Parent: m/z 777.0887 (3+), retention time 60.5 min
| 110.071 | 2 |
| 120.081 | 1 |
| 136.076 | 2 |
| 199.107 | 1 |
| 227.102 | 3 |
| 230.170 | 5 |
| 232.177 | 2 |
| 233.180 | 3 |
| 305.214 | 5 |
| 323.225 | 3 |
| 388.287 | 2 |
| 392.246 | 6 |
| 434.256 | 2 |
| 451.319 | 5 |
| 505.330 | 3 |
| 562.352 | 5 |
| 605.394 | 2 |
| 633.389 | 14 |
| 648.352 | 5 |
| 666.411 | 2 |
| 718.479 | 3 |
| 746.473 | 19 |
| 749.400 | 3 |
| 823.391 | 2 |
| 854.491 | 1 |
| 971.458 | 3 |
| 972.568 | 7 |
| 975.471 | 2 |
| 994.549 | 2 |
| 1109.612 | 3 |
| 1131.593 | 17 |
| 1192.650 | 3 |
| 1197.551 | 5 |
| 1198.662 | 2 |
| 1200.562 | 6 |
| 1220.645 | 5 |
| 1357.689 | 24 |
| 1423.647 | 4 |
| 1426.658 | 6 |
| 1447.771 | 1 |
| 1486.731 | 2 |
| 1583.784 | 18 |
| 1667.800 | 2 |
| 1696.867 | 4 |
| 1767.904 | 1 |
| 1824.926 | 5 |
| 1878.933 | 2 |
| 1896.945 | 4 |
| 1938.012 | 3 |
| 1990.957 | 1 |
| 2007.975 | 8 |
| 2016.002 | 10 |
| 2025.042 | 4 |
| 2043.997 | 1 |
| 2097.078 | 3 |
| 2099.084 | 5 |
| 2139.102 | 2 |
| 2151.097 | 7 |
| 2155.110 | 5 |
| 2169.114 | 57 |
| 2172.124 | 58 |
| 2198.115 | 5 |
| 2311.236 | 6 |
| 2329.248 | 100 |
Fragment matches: 451.32 is y1 | 666.41 is y3 | 854.49 is y5 | 1109.61 is y8 | 1357.69 is y10 | 1486.73 is y11 | 1583.78 is y12 | 1696.87 is y13 | 1767.90 is y14 | 1824.93 is y15 | 1938.01 is y16 | 392.25 is b1 | 505.33 is b2 | 562.35 is b3 | 633.39 is b4 | 746.47 is b5 | 972.57 is b7 | 1220.65 is b9 | 1878.93 is b16 | 994.55 is y7-H2O | 605.39 is a4 | 718.48 is a5 | 1192.65 is a9 | 2329.25 is prec | 305.21 is tag ion
Match: (tmtpro)-SIGALPEPEPSASTSQK(tmtpro), carrying a sodium ion in place of a proton (+21.982 Da) at an undetermined site
Certainty: fairly confident

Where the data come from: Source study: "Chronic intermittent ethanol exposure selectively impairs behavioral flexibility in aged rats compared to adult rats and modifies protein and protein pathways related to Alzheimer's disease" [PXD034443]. The sample was sourced from Rattus norvegicus. The sample: material: hippocampus; time: aged (70 weeks old at start); tmt mix: ethanol gavage and water gavage rats; fraction: 24. Cleaved with trypsin. Acquisition instrument: Q Exactive HF.